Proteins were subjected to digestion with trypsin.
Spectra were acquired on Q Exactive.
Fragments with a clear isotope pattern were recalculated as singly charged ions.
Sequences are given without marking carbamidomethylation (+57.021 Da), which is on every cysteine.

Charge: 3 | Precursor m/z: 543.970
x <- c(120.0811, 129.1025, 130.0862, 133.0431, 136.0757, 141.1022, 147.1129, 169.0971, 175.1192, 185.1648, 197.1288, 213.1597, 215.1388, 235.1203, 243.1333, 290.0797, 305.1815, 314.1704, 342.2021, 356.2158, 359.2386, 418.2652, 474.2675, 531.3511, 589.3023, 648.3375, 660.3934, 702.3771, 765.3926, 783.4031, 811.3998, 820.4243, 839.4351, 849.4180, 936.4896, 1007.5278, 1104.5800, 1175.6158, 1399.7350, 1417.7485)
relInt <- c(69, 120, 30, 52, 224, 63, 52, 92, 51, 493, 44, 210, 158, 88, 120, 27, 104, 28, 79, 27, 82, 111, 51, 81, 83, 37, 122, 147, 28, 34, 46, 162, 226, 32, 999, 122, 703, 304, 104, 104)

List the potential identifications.
VIEIAPAPHLDDAIR (very strong, 99%)

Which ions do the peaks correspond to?
y8 = 936.4896 | y10 = 1104.5800 | a2 = 185.1648 | y11 = 1175.6158 | y7 = 839.4351 | b2 = 213.1597 | int IE-CO = 215.1388 | y6 = 702.3771 | y9 = 1007.5278 | int IE = 243.1333 | y13 = 1417.7485 | y13-H2O = 1399.7350 | int AP = 169.0971 | int PH = 235.1203 | y3 = 359.2386 | b3 = 342.2021 | int AP-CO = 141.1022 | y1 = 175.1192 | y4 = 474.2675 | int EIA = 314.1704 | int IEI = 356.2158

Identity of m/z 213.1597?
m/z 213.1597 = b2; the first 2 residues (VI), charge 1+.

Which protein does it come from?
Pyruvate carboxylase (NEMVEDRAFT_v1g178585, A7RIZ1), residues 287 to 301 (not unique: other genes encoding it, 1).

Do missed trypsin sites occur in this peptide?
Missed cleavages: none.